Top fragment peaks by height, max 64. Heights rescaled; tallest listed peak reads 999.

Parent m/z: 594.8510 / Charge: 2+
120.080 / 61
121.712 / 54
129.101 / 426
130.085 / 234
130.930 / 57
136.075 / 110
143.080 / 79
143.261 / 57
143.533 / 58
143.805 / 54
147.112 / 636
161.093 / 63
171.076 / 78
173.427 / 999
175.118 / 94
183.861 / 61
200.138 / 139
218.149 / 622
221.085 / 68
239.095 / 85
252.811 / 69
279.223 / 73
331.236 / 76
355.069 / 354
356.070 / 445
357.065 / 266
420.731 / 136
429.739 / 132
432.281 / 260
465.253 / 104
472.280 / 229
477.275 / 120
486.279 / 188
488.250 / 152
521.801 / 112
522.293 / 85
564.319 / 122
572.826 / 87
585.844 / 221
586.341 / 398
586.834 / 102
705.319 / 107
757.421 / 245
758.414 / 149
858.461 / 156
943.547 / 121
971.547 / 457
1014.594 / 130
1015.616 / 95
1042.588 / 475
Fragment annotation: 147.112 [y1 +K], 218.149 [y2 +A], 331.236 [y3 +L], 432.281 [y4 +T], 757.421 [b6], 858.461 [b7 +T], 429.739 [b7++], 971.547 [b8 +L], 486.279 [b8++], 1042.588 [b9 +A], 521.801 [b9++], 129.101 [y1-H2O], 130.085 [y1-NH3], 200.138 [y2-H2O], 1014.594 [y9-H2O], 420.731 [b7-H2O++], 477.275 [b8-H2O++], 585.844 [p-H2O++], 586.341 [p-NH3++]
Potential peptides:
- RKETLETLAK (high)
Formula: C51H93N15O17 | Error: +0.1 ppm | Bond coverage: 4 of 9 | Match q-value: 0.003 | Stretches of unproven order: R1-E6

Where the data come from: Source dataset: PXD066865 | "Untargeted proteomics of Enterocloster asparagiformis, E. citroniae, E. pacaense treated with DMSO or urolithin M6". Sample details: material: cell lysate; treatment: vehicle (DMSO); time: 4 h. Digested with trypsin. Recorded on Orbitrap Fusion.